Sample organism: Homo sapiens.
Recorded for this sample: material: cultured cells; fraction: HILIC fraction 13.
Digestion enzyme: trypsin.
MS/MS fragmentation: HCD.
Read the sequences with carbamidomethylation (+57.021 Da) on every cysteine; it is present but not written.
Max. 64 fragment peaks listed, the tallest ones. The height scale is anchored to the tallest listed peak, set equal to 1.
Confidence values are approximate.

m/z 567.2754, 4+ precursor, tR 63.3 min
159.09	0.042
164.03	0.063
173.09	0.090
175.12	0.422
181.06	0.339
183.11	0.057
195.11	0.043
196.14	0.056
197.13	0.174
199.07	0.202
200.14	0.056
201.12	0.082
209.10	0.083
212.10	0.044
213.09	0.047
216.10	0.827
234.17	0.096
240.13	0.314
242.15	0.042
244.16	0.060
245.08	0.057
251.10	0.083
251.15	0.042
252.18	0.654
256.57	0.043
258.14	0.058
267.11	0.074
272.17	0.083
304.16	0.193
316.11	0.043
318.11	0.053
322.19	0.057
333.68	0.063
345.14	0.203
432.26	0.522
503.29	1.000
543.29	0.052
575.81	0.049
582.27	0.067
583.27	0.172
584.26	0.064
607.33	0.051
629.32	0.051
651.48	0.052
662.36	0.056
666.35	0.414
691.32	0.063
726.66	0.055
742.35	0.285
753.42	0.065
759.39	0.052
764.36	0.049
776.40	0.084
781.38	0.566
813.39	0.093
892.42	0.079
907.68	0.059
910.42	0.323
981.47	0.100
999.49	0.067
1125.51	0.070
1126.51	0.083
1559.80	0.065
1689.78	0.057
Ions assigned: 175.12: y1 | 304.16: y2 | 432.26: y3 | 503.29: y4 | 666.35: y5 | 333.68: y5 2+ | 781.38: y6 | 910.42: y7 | 981.47: y8 | 584.26: y10 2+ | 216.10: b2 | 345.14: b3 | 764.36: y6-NH3 | 892.42: y7-H2O | 199.07: b2-NH3 | 200.14: internal AK | 240.13: internal EK-H2O | 245.08: internal ED | 258.14: internal EK | 316.11: internal AED | 318.11: internal MDA | 742.35: internal PREIMD
Suggested sequence: SQEKPREIMDAAEDYAKER
Est. probability: 0.99
Alternative assignments: nothing close
Calculated monoisotopic mass: 2265.0696 Da | Mass error: +1.3 ppm | Intensity explained: 61% | Backbone bonds with an ion: 11 of 18 | Protein match: Aspartate--tRNA ligase, cytoplasmic (DARS1, P14868) | Residues: 10-28 | Protein's organism: Homo sapiens | Order not fixed by the main ion series: S1-Q2, K4-M9, D10-A11